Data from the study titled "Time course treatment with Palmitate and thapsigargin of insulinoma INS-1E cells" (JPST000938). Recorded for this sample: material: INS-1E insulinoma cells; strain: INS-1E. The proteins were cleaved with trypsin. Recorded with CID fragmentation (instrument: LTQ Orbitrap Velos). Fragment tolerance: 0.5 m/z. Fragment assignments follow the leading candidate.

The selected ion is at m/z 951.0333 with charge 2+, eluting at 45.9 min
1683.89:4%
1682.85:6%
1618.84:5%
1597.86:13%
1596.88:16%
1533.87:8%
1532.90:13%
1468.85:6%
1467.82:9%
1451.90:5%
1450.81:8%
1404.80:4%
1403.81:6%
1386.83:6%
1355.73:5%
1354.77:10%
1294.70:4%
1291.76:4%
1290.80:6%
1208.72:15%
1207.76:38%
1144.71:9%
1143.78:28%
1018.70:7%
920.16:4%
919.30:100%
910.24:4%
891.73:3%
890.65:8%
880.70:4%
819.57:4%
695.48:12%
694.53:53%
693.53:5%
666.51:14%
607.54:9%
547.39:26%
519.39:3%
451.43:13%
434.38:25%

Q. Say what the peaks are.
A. 694.53 b3, 1207.76 y8, 547.39 b2, 434.38 b1, 1208.72 y8 M+1, 666.51 a3, 451.43 y1, 695.48 b3 M+1, 1354.77 y9, 1467.82 y10, 607.54 y3, 890.65 b5, 1450.81 b10, 1018.70 b6, 1468.85 y10 M+1, 1451.90 b10 M+1, 1355.73 y9 M+1, 1294.70 b8, 519.39 a2, 891.73 b5 M+1

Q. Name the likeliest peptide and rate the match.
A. [iTRAQ8plex]-ELFPVQM[Oxidation]EGVK[iTRAQ8plex] (confidence 0.99)

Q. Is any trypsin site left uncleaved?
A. No missed cleavages.

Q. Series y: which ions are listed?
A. y1, y3, y8, y9 and y10.

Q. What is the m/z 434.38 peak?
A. m/z 434.38 = b1; the first residue (E), charge 1+.

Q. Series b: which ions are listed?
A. b1, b2, b3, b5, b6, b8 and b10.